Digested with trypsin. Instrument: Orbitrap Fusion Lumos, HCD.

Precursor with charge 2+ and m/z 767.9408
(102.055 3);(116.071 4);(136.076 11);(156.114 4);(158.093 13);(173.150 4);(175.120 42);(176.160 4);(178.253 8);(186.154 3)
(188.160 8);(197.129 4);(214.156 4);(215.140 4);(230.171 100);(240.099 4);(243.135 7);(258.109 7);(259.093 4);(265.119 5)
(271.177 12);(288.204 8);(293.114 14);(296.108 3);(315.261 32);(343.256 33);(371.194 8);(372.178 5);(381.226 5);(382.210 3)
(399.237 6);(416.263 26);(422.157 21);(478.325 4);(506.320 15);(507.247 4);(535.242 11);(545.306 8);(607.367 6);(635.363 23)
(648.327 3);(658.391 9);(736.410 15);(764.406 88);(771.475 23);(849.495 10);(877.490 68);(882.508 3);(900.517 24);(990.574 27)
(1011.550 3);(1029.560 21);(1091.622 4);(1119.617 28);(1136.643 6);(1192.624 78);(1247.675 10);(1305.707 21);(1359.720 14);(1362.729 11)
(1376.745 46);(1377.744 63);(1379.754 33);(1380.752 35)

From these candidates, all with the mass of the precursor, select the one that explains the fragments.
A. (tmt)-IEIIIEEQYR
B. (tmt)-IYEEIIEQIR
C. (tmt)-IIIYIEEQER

Result: B, (tmt)-IYEEIIEQIR. Ion types: b and y; matched: 3 for A, 17 for B and 3 for C.

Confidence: 99%
Identified fragments:
102.06 → imm. E
136.08 → imm. Y
158.09 → y1-NH3
175.12 → y1
215.14 → int(EI-CO)
230.17 → cleaved tag
240.10 → int(EQ-H2O)
243.14 → int(EI)
258.11 → int(EQ)
259.09 → int(EE)
265.12 → int(YE-CO)
271.18 → y2-NH3
288.20 → y2
293.11 → int(YE)
315.26 → a1
343.26 → b1
371.19 → int(IEQ)
372.18 → int(EEI)
399.24 → y3-NH3
416.26 → y3
422.16 → int(YEE)
478.33 → a2
506.32 → b2
535.24 → int(YEEI)
545.31 → y4
607.37 → a3
635.36 → b3
658.39 → y5
736.41 → a4
764.41 → b4
771.48 → y6
849.50 → a5
877.49 → b5
882.51 → y7-H2O
900.52 → y7
990.57 → b6
1011.55 → y8-H2O
1029.56 → y8
1091.62 → a7
1119.62 → b7
1192.62 → y9
1247.68 → b8